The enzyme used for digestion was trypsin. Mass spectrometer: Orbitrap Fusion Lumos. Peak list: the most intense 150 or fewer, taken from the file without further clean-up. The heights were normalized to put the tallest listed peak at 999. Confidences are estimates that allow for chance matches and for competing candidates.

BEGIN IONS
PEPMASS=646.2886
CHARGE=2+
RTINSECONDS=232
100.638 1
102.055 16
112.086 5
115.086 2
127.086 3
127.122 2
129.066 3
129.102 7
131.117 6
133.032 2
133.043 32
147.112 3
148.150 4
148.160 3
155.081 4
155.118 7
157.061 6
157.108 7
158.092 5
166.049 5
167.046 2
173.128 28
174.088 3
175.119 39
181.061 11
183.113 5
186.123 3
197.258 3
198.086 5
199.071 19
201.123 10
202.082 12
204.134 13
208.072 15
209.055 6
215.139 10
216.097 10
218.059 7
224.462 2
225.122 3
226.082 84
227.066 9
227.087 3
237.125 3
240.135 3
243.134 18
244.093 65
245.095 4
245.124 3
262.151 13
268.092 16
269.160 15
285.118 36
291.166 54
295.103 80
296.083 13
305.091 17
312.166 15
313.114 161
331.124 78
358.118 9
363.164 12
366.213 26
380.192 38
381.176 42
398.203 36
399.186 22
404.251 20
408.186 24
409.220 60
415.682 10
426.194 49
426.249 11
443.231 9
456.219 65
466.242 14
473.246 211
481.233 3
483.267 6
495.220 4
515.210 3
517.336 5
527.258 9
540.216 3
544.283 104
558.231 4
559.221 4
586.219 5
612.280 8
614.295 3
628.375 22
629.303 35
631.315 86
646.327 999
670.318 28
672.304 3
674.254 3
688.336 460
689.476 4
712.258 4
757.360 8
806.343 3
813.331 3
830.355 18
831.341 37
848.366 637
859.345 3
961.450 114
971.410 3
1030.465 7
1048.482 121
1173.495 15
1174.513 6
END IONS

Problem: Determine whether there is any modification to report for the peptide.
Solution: Yep: carbamidomethylation on C5.

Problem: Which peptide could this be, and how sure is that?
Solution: ENSLC(cam)GSAPNSR
Est. probability: 99%

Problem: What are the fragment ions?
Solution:
mz,ion
102.06,a1
112.09,imm R-NH3
133.04,imm C(cam)
157.11,y1-H2O
158.09,y1-NH3
173.13,int SL-CO
174.09,int NS-CO
175.12,y1
183.11,int SL-H2O
201.12,int SL
202.08,int NS
216.10,a2
218.06,int C(cam)G
226.08,b2-H2O
227.07,b2-NH3
227.09,b2-H2O+i
244.09,b2
245.10,b2+i
245.12,y2-NH3
262.15,y2
305.09,int C(cam)GS
313.11,b3-H2O
331.12,b3
415.68,y8-H2O²⁺
426.19,b4-H2O
456.22,y4-NH3
473.25,y4
481.23,y9²⁺
527.26,y5-NH3
544.28,y5
631.32,y6
688.34,y7
830.36,y8-H2O
831.34,y8-NH3
848.37,y8
961.45,y9
1030.47,y10-H2O
1048.48,y10